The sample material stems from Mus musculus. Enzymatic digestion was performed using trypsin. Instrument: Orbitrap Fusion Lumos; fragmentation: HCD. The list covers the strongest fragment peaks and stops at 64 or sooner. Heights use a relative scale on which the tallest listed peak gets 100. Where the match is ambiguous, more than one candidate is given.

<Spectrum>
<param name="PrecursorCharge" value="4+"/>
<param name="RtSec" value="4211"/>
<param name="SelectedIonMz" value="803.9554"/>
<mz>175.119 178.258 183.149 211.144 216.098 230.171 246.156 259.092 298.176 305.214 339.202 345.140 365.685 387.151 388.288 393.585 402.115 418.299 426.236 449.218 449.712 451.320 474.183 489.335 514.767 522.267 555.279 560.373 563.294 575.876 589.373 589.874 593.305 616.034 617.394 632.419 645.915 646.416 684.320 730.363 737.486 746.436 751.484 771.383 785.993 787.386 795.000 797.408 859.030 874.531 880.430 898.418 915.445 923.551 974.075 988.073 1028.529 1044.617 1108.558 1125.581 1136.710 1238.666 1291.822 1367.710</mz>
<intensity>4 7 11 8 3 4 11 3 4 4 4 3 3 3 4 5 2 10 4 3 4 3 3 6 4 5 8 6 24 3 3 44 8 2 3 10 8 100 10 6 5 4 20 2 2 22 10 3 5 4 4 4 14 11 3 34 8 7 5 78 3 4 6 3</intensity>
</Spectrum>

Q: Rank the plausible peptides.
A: (+304.21)-IAAGEK(+304.21)IPLSQEEIPLQGHAFEAR - 0.99

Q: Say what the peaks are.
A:
mz,ion
175.119,y1
183.149,int IP-28
211.144,int IP
216.098,int SQ
246.156,y2
259.092,int EE
298.176,int PLS
305.214,cleaved tag
339.202,int PLQ
345.140,int SQE
365.685,y6^2
387.151,int QEE
418.299,b1
426.236,int PLSQ
449.218,y8-18^2
449.712,y8-17^2
474.183,int SQEE
489.335,b2
514.767,y9^2
522.267,y4
555.279,int PLSQE
560.373,b3
563.294,y10^2
589.874,b6^2
593.305,y5
617.394,b4
646.416,b7^2
684.320,int PLSQEE
730.363,y6
746.436,b5
751.484,b9^2
785.993,b10-18^2
787.386,y7
795.000,b10^2
859.030,b11^2
898.418,y8-17
915.445,y8
923.551,b12^2
988.073,b13^2
1028.529,y9
1044.617,b14^2
1108.558,y10-17
1125.581,y10
1238.666,y11
1291.822,b7
1367.710,y12